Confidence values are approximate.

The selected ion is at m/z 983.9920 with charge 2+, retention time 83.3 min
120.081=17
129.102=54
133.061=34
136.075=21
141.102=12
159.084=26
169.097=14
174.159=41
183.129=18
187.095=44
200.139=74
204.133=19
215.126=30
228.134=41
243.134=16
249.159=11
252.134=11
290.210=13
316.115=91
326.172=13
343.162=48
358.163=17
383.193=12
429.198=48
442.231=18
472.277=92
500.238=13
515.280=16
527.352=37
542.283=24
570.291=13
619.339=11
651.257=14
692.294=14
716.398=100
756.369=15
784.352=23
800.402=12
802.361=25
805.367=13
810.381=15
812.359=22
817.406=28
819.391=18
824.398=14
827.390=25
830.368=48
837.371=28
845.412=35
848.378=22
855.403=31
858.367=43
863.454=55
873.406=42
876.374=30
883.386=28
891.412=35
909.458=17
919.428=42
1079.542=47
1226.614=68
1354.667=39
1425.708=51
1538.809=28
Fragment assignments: 472.277: y4, 619.339: y5 +F, 716.398: y6 +P, 1079.542: y9 +SEF, 1226.614: y10 +F, 1354.667: y11 +Q, 1425.708: y12 +A, 316.115: b3 +ADE, 429.198: b4 +I, 542.283: b5 +L, 129.102: y1-H2O, 326.172: int. PLD, 358.163: int. DEI, 570.291: int. PFPLD, 120.081: F immonium
ID: ADEILAQFSEFPFPLDK, secure, 99%
PTMs: none | Calculated monoisotopic mass: 1965.9724 Da | Precursor error: -1.5 ppm | Cleavages seen: 9 of 16 | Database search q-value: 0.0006 | Residues the ladder does not order: A1-E3, S9-F11, P14-K17

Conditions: Digestion enzyme: trypsin.